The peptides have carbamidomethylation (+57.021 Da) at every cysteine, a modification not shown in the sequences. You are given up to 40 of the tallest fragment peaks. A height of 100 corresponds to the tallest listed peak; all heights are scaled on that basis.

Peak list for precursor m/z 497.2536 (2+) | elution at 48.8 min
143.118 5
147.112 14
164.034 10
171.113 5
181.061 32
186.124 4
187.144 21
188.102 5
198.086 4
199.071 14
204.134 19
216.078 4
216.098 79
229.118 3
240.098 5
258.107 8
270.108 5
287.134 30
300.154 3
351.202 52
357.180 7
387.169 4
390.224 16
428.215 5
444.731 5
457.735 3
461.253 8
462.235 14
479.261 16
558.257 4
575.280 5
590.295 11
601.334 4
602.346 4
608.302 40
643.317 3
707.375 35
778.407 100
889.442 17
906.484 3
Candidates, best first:
1. SQAVEQFGK (0.99)
Calculated mass: 992.4927 Da; Matched intensity: 82%; Bonds covered: 7 of 8; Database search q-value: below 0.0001; Order taken from the database: S1-Q2
Fragment annotation:
  147.112 y1+
  204.134 y2+
  351.202 y3+
  479.261 y4+
  608.302 y5+
  707.375 y6+
  778.407 y7+
  216.098 b2+
  287.134 b3+
  186.124 y2-H2O+
  461.253 y4-H2O+
  462.235 y4-NH3+
  590.295 y5-H2O+
  889.442 y8-NH3+
  444.731 y8-H2O++
  198.086 b2-H2O+
  199.071 b2-NH3+
  270.108 b3-NH3+
  188.102 a2+
  143.118 int. AV-CO
  171.113 int. AV
  229.118 int. VE
  240.098 int. EQ-H2O
  258.107 int. EQ
  300.154 int. AVE
  357.180 int. VEQ
  428.215 int. QAVE

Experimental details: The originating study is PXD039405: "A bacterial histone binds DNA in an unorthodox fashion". Conditions of this sample: organism: Bdellovibrio bacteriovorus; material: cells; extract: whole cell extract; method: Q Exactive, HCD, 120 min gradient. Protease used: trypsin. Which fragmentation method? HCD.